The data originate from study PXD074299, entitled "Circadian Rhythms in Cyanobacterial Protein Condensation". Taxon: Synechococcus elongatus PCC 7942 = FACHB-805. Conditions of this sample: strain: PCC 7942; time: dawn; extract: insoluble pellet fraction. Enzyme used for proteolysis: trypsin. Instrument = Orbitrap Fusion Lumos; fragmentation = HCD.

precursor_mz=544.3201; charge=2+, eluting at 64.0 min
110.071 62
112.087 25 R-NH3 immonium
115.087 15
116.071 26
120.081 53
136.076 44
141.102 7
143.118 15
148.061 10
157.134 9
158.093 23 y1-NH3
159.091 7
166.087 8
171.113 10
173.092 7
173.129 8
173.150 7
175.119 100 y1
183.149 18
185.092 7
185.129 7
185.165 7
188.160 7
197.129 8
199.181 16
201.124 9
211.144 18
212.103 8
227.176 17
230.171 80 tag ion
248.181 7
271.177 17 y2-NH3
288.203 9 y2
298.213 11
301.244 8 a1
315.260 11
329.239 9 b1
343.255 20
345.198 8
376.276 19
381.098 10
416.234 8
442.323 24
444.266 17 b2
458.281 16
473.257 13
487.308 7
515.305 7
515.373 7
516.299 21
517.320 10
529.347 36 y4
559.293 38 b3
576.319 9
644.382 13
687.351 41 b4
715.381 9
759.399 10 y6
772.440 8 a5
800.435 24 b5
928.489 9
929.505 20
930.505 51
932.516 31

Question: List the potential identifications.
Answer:
#1 (+229.16)-VDDQIIR	99%